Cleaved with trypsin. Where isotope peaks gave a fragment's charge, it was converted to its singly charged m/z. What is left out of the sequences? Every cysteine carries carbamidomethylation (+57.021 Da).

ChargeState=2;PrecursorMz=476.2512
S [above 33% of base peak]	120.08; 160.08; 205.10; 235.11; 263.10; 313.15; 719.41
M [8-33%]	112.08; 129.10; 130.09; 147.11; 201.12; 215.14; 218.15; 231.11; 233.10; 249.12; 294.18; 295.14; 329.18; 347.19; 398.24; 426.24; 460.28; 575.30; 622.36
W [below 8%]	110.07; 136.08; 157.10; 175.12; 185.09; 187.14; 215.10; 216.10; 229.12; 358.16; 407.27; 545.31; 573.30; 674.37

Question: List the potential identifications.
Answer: MTPSQIFK (firm, 99%)

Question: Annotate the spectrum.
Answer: immonium F (120.08), y1-H2O (129.10), y1-NH3 (130.09), y1 (147.11), a2 (205.10), b2 (233.10), y2 (294.18), int(PSQ-H2O) (295.14), int(PSQ) (313.15), int(SQI) (329.18), y3 (407.27), int(PSQI) (426.24), int(PSQIF) (573.30), y5 (622.36), y6 (719.41)

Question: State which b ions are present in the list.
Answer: b2.

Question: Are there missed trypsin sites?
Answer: There are none.

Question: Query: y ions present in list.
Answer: y1, y2, y3, y5 and y6.